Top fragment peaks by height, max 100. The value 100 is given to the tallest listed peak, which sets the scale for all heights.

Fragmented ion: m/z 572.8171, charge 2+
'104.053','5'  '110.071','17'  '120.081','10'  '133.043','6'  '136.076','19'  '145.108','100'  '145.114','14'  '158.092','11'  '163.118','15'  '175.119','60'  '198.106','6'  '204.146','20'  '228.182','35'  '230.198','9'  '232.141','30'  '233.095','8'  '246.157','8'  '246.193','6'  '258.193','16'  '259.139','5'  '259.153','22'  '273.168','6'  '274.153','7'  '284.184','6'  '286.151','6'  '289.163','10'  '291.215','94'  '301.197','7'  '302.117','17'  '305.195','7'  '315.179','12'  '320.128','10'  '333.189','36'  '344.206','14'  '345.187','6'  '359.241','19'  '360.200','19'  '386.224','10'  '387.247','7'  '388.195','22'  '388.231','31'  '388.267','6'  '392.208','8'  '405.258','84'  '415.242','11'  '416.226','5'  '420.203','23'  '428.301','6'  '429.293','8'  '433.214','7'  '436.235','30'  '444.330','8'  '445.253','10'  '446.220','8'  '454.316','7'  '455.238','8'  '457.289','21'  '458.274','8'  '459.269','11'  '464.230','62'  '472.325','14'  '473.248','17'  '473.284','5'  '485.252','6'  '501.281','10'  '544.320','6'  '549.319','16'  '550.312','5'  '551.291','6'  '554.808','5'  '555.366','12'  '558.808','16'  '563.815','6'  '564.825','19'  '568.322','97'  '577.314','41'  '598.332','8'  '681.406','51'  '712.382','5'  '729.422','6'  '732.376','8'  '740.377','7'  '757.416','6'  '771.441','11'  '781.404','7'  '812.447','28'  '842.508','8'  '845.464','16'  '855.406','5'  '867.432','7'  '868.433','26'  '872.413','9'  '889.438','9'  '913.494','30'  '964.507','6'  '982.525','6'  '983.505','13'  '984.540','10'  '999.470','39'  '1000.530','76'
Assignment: [+144.1021]-STMLYNK[+144.1021]
Chance of being right: 99%
Competing matches: none
Chemical formula: C45[13C]6H85N11[15N]2O14S
Theoretical neutral mass: 1143.6202 Da
Precursor mass error: -0.5 ppm
Share of listed intensity explained: 47%
Bond coverage: 6 of 6
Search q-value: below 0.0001
Precursor neutral mass: 1143.620 Da
Residues whose order the peaks leave open: none
Assigned peaks:
intact tag	145.11
y3	568.32
y1	291.22
y2	405.26
b3	464.23
y4	681.41
b4	577.31
b2	333.19
y2-NH3	388.23
b1	232.14
y6	913.49
a3	436.24
y5	812.45
a1	204.15
immonium Y	136.08
a4	549.32
b2-H2O	315.18
b3-H2O	446.22
a2	305.20
y2-H2O	387.25
b5	740.38
prec-H2O++	563.82
y3-NH3	551.29
a5	712.38
y3-H2O	550.31
immonium M	104.05

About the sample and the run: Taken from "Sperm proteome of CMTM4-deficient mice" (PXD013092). Sample origin: Mus musculus. Sample conditions: material: sperm; itraq mix: Cmtm4 knockout and wild type. The enzyme used for digestion was trypsin. Data acquired on Q Exactive.